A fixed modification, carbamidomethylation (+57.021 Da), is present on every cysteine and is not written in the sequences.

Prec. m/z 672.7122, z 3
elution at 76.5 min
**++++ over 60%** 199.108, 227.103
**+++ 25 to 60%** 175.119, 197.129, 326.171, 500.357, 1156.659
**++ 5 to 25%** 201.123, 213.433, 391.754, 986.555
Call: VPEVVQAHGLSGQVDLLVR (fairly high, 90%)
Molecular formula: C89H150N26O27 | Theoretical neutral mass: 2015.1164 Da | Neutral mass: 2015.115 Da
Peak assignments: 227.10 is int(PE), 199.11 is int(PE-CO), 175.12 is y1, 326.17 is b3, 1156.66 is y11, 500.36 is y4, 197.13 is b2, 986.56 is y9, 201.12 is int(LS)

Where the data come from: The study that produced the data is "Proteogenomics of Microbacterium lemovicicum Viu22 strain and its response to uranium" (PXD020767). Organism: Microbacterium sp. LEw-1055. The sample: strain: Viu22. Proteins were digested with trypsin. Spectrometer: Q Exactive HF.